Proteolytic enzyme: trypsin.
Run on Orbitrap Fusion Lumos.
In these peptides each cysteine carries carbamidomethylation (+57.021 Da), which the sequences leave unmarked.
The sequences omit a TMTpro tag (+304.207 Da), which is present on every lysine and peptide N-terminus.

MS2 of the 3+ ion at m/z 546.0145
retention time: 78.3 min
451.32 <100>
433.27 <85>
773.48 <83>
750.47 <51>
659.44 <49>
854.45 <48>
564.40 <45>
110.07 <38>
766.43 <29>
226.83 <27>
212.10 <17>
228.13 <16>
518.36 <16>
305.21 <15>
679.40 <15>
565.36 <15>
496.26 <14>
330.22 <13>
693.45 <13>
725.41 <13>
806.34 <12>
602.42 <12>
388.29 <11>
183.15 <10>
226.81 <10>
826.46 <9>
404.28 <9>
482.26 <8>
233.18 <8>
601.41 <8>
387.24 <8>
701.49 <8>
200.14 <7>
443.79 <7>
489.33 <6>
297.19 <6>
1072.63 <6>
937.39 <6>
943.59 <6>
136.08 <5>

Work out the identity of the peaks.
y1 at 451.32, y2 at 564.40, y3 at 693.45, y4 at 750.47, b1 at 433.27, b3 at 659.44, b4 at 773.48, b6 at 943.59, b7 at 1072.63, a2 at 518.36, internal-IN-CO at 200.14, internal-IN at 228.13, whole tag at 305.21

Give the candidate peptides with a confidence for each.
QIINIGELK, very strong, 99%
Probably co-isolated: LALVMGAEGEGMR/3 at m/z 546.63, with b2 at 489.33, b3 at 602.42, b4 at 701.49, y8 at 806.34, y9 at 937.39